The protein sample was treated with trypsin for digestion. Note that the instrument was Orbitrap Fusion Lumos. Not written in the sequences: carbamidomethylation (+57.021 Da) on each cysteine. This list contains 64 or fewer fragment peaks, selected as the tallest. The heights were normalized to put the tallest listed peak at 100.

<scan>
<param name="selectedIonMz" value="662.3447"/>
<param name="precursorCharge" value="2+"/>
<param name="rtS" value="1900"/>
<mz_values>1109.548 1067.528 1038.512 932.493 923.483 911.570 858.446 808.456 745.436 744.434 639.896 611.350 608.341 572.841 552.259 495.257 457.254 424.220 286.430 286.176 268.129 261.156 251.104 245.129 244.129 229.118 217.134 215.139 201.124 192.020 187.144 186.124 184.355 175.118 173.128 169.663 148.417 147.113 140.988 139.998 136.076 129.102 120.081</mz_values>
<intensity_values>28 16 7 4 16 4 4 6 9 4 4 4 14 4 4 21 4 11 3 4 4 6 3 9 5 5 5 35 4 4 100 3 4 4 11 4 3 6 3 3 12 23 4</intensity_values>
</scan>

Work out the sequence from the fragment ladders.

The precursor ion at m/z 662.3447 carries charge 2+, so its neutral mass is 1322.675 Da.

The y series is read from the C-terminus and starts from water plus a proton (19.018):
y1 147.113: +128.095 = K
y2 261.156: +114.043 = N
y3 424.220: +163.064 = Y
y4 495.257: +71.037 = A
y5 608.341: +113.084 = L/I
y7 808.456: +200.115 = a mass that would fit L/I + S, or T + V
y8 923.483: +115.027 = perhaps D
y9 1038.512: +115.029 = D
y10 1109.548: +71.036 = A
End of the y ladder to MH+: 214.13 = a mass that would fit L/I + T

Stepping through the b ions from the N-terminus, beginning from a proton (1.007):
b2 215.139: +214.132 = a mass that would fit L/I + T
b3 286.176: +71.037 = A

So far the sequence reads [gap 214.132]AD[gap 115.027][gap 200.115]LAYNK, with masses in place of the unread parts. Read L as L or I.

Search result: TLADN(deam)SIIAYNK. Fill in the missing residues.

214.132 = TL (calculated 214.132)
115.027 = N(deam) (calculated 115.027)
200.115 = SI (calculated 200.116)
Total: 1322.672 Da calculated, 1322.675 Da from the precursor.

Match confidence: 99%
Marked peaks: y(1)-H2O (129.102), immonium Y (136.076), y(1) (147.113), internal SI-CO (173.128), a(2) (187.144), internal SI (201.124), b(2) (215.139), y(2)-NH3 (244.129), y(2) (261.156), b(3) (286.176), y(3) (424.220), y(4) (495.257), y(5) (608.341), y(7) (808.456), y(8) (923.483), y(9) (1038.512), y(10) (1109.548)